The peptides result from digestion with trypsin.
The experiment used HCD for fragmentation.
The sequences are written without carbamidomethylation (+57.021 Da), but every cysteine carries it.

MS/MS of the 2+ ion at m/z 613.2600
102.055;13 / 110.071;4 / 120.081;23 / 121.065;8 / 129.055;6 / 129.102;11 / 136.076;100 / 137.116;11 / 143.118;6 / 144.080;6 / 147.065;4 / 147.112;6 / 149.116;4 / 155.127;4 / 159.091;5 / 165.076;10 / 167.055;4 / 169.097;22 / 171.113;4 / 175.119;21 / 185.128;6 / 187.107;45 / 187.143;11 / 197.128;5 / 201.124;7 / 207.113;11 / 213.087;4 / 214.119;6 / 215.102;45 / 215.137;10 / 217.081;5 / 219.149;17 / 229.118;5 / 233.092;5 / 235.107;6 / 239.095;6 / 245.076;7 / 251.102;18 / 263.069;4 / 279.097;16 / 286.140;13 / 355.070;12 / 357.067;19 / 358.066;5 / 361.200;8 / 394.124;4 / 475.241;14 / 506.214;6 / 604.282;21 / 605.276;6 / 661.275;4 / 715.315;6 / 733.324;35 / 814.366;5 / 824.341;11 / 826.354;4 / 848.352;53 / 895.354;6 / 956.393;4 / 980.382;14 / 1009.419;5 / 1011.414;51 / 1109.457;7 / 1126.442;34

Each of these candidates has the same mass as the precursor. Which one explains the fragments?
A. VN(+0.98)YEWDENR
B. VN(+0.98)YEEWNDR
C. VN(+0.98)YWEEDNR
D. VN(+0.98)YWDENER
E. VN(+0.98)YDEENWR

E, which is VN(+0.98)YDEENWR. Matched ions (b and y): 6 for A, 6 for B, 6 for C, 6 for D and 10 for E.

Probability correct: 0.99
Peak labels: 102.055 imm(E), 136.076 imm(Y), 159.091 imm(W), 175.119 y(1), 187.107 a(2), 215.102 b(2), 217.081 internal-DE-CO, 245.076 internal-DE, 251.102 internal-N(+0.98)Y-CO, 279.097 internal-N(+0.98)Y, 361.200 y(2), 394.124 internal-N(+0.98)YD, 475.241 y(3), 506.214 y(7)++, 604.282 y(4), 715.315 y(5)-H2O, 733.324 y(5), 848.352 y(6), 1011.414 y(7), 1126.442 y(8)